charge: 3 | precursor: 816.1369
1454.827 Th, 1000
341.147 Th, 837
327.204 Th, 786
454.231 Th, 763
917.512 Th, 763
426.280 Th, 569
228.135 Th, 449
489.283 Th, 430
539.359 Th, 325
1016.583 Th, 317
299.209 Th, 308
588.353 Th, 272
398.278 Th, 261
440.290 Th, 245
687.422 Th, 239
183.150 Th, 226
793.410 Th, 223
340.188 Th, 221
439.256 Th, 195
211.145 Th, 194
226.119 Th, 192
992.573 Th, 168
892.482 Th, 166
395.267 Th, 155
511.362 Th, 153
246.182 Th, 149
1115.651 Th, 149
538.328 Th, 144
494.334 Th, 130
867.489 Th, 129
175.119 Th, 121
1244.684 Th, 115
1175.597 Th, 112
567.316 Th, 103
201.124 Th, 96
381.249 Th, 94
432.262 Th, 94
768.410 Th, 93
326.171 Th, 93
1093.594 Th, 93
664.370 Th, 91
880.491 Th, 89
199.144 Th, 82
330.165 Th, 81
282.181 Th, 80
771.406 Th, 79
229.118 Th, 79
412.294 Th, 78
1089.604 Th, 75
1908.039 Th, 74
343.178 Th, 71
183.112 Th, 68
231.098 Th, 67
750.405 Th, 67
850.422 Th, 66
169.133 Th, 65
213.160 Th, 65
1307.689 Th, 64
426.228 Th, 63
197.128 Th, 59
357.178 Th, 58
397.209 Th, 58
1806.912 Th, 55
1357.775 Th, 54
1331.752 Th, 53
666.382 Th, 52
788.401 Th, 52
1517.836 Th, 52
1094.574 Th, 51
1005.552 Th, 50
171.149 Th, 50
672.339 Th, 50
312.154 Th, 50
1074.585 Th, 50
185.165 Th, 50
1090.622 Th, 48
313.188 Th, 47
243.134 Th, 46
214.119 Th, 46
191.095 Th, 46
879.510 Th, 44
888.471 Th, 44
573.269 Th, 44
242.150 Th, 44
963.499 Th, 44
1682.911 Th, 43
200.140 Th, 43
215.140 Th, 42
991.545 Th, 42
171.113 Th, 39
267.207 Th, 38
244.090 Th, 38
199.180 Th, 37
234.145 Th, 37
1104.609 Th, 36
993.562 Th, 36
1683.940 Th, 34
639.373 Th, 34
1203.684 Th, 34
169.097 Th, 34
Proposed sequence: GGLVVIPQDIPIEVVTEVVGWVK
Confidence: 0.99
Lower-ranked matches: -
Modifications: none
Chemical formula: C115H188N26O32
Monoisotopic mass: 2445.3883 Da
Precursor error: +0.2 ppm
Explained intensity: 59%
Backbone bonds with an ion: 14 of 22
Source protein: GMP reductase (guaB3, A0ABY3ZAC7)
Position in protein: 68-90
Taxon: Streptomyces rimosus
Neutral mass: 2445.389 Da
Stretches of unproven order: G1-L3, V5-I6, P7-I10, T16-E17, V22-K23
Annotation:
| m/z | ion |
|---|---|
| 200.140 | a3 |
| 228.135 | b3 |
| 246.182 | y2 |
| 299.209 | a4 |
| 312.154 | internal VTE-18 |
| 326.171 | internal DIP |
| 327.204 | b4 |
| 330.165 | internal VTE |
| 340.188 | internal PIE |
| 341.147 | internal PQD |
| 343.178 | internal VGW |
| 357.178 | internal QDI |
| 432.262 | y3 |
| 439.256 | internal DIPI |
| 454.231 | internal IPQD |
| 489.283 | y4 |
| 511.362 | a6 |
| 538.328 | internal PIEVV |
| 539.359 | b6 |
| 588.353 | y5 |
| 639.373 | internal PIEVVT |
| 664.370 | internal PQDIPI |
| 687.422 | y6 |
| 917.512 | y8 |
| 992.573 | b10 |
| 1016.583 | y9 |
| 1115.651 | y10 |
| 1244.684 | y11 |
| 1331.752 | b13 |
| 1357.775 | y12 |
| 1454.827 | y13 |
| 1908.039 | y17 |

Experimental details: Species sampled: Streptomyces rimosus subsp. rimosus. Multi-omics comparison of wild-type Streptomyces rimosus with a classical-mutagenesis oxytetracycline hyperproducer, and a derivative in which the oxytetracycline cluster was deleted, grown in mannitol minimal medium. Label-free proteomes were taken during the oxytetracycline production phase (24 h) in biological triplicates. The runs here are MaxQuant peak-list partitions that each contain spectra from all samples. Recorded for this sample: material: cells. Protease: trypsin. These spectra were measured on Q Exactive HF. Processing: isotope clusters collapsed and converted to charge 1; other peaks left as measured.